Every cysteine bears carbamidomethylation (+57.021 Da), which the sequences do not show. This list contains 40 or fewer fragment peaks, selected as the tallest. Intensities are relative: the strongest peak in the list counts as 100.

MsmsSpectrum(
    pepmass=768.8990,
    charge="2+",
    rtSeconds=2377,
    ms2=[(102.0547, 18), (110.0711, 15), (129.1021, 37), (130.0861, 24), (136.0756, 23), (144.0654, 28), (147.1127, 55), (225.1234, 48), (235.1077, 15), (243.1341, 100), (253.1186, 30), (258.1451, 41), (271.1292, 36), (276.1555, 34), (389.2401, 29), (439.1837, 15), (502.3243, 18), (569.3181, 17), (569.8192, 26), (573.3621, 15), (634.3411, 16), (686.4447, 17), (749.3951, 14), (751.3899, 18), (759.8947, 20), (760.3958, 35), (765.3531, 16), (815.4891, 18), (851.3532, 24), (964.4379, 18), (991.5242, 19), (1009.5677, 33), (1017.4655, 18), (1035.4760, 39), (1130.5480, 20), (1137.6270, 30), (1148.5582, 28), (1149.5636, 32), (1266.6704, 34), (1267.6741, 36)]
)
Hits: {"[Acetyl]-EVEGAGHELALLEK": "60%"}
Identified fragments:
147.11,y1
276.16,y2
389.24,y3
502.32,y4
573.36,y5
686.44,y6
815.49,y7
1009.57,y9
1137.63,y11
569.32,y11(2+)
1266.67,y12
271.13,b2
851.35,b8
964.44,b9
1035.48,b10
1148.56,b11
129.10,y1-18
130.09,y1-17
258.15,y2-18
253.12,b2-18
439.18,b4-18
1017.47,b10-18
1130.55,b11-18
144.07,a1
243.13,a2
759.89,precursor-18(2+)
102.05,imm(E)
110.07,imm(H)
760.40,precursor-18(2+) 13C
1149.56,b11 13C
1267.67,y12 13C

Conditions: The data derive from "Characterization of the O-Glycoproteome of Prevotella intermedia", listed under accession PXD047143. The material is from Prevotella intermedia ATCC 25611 = DSM 20706. The sample: strain: ATCC 25611. Enzymatic digestion was performed using trypsin. The peptides were measured on Orbitrap Fusion Lumos.